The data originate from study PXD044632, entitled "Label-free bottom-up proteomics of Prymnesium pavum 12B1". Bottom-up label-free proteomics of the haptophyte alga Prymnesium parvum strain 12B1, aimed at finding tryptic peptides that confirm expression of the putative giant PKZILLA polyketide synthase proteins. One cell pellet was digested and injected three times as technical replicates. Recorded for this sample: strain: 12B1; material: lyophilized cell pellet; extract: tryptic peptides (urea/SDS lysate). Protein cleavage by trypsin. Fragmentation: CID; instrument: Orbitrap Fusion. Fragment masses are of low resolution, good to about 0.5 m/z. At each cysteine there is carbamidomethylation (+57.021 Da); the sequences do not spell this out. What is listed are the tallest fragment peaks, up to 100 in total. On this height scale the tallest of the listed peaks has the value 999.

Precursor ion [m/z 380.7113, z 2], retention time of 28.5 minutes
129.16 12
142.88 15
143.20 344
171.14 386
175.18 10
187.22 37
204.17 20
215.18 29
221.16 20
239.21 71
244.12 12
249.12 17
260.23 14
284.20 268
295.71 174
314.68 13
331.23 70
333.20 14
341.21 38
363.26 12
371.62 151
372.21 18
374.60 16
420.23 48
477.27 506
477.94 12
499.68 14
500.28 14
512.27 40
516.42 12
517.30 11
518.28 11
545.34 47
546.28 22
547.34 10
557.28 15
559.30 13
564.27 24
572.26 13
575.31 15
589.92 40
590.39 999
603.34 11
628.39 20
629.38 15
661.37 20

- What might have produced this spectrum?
  GILGSEGK, probability 0.99

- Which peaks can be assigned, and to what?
    143.20 a2
  171.14 b2
  187.22 y2-NH3
  239.21 y5++
  284.20 b3
  295.71 y6++
  341.21 b4
  371.62 precursor-H2O++
  420.23 y4
  477.27 y5
  590.39 y6